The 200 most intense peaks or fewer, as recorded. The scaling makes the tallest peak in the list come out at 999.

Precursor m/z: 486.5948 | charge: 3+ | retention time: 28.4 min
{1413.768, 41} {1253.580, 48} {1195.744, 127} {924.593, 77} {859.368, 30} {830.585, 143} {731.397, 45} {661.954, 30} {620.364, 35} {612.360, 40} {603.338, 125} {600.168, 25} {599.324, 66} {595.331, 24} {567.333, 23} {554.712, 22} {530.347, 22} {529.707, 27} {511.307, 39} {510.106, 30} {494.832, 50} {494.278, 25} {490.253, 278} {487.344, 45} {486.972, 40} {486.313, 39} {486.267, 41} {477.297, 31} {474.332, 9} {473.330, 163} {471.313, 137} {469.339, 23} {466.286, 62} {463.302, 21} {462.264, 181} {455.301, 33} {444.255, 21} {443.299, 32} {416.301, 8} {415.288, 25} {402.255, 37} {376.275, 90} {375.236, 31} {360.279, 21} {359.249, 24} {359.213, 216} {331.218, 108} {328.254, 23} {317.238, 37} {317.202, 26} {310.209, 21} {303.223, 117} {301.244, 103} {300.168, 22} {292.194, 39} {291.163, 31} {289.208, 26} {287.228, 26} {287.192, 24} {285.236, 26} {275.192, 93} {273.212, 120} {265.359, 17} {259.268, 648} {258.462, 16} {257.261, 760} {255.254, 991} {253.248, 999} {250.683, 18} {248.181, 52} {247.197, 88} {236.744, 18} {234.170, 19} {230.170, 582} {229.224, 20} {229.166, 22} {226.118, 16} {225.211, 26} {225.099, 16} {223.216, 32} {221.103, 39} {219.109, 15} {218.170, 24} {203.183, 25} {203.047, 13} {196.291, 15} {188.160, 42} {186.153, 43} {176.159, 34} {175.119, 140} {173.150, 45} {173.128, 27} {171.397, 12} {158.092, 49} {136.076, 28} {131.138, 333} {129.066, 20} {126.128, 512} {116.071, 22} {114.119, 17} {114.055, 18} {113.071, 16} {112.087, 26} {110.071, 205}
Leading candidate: [TMT6plex]-EMLQQHSSLR, 99%
Formula: C58[13C]4H105N18[15N]O19S
Calculated mass: 1456.7659 Da
Precursor error: -2.3 ppm
Share of listed intensity explained: 31%
Bond coverage: 8 of 9
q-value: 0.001
Measured neutral mass: 1456.763 Da
Order not shown by the fragments: S8-L9
Assignments: 230.170 -> tag ion, 126.128 -> tag reporter, 131.138 -> tag reporter, 490.253 -> b2+, 359.213 -> b1+, 110.071 -> imm(H), 462.264 -> y4+, 175.119 -> y1+, 603.338 -> b3+, 331.218 -> a1+, 599.324 -> y5+, 158.092 -> y1-NH3+, 731.397 -> b4+, 375.236 -> y3+, 291.163 -> y5-H2O++, 112.087 -> imm(R-NH3), 300.168 -> y5++, 444.255 -> y4-H2O+

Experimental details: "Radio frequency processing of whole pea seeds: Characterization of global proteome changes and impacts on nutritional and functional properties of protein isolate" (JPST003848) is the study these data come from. The sample comes from Lathyrus oleraceus subsp. oleraceus. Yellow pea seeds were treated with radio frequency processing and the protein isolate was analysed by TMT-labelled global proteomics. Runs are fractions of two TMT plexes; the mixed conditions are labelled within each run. Experimental condition: material: seed protein isolate. The digestion used trypsin. Acquisition was done on Q Exactive.